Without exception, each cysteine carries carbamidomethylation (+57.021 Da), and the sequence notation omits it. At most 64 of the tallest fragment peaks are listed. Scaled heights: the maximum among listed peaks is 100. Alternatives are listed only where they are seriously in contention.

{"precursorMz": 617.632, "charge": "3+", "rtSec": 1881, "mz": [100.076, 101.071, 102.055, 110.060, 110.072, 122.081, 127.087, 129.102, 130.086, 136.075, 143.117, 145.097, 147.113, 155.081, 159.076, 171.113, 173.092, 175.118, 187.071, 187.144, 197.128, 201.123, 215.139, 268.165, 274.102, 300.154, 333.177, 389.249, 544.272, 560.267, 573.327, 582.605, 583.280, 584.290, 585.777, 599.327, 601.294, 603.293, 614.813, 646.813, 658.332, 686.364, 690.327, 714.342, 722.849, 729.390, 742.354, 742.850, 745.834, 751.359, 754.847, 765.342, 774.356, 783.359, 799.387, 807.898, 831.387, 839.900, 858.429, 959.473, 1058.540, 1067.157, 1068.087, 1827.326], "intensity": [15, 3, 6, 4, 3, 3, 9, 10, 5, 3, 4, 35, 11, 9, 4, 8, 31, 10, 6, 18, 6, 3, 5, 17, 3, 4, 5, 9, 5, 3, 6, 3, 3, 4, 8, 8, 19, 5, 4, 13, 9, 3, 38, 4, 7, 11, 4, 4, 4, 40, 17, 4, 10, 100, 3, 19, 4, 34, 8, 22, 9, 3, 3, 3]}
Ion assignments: 147.113 -> y1+ | 333.177 -> y3+ | 544.272 -> y5+ | 601.294 -> y6+ | 729.390 -> y7+ | 858.429 -> y8+ | 959.473 -> y9+ | 1058.540 -> y10+ | 603.293 -> y11++ | 646.813 -> y12++ | 690.327 -> y13++ | 754.847 -> y14++ | 783.359 -> y15++ | 839.900 -> y16++ | 560.267 -> y16+++ | 173.092 -> b2+ | 129.102 -> y1-H2O+ | 130.086 -> y1-NH3+ | 583.280 -> y6-H2O+ | 614.813 -> y12-CH4SO++ | 658.332 -> y13-CH4SO++ | 722.849 -> y14-CH4SO++ | 745.834 -> y14-H2O++ | 751.359 -> y15-CH4SO++ | 774.356 -> y15-H2O++ | 807.898 -> y16-CH4SO++ | 831.387 -> y16-NH3++ | 155.081 -> b2-H2O+ | 268.165 -> b3-H2O+ | 145.097 -> a2+ | 143.117 -> int. LG-CO | 159.076 -> int. GE-CO | 171.113 -> int. LG | 187.071 -> int. GE | 187.144 -> int. TL-CO | 197.128 -> int. TL-H2O | 201.123 -> int. VT | 215.139 -> int. TL | 274.102 -> int. GES | 300.154 -> int. LGE | 102.055 -> imm E
Top candidate: ATLGESSM(ox)VTEKGPNGEK
Reliability: 0.99
Also possible: none found
PTMs: oxidation on M8 | Chemical formula: C75H127N21O31S | Monoisotopic mass: 1849.8728 Da | Matched intensity: 83% | Cleavages seen: 14 of 17 | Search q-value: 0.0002 | Stretches of unproven order: A1-T2, P14-N15, G16-E17

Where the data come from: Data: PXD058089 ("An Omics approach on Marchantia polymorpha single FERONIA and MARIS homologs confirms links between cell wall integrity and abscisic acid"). The sample under study is from Marchantia polymorpha. Sample conditions: run type: fraction series; material: thallus with rhizoids; pooled conditions: Tak-1, Tak-2, Mpfer-1, Mpmri-1; extract: strong cation exchange fractionation; fraction: SCX fraction 6. Digest: trypsin. Mass spectrometer: Q Exactive Plus. Fragmentation method: HCD.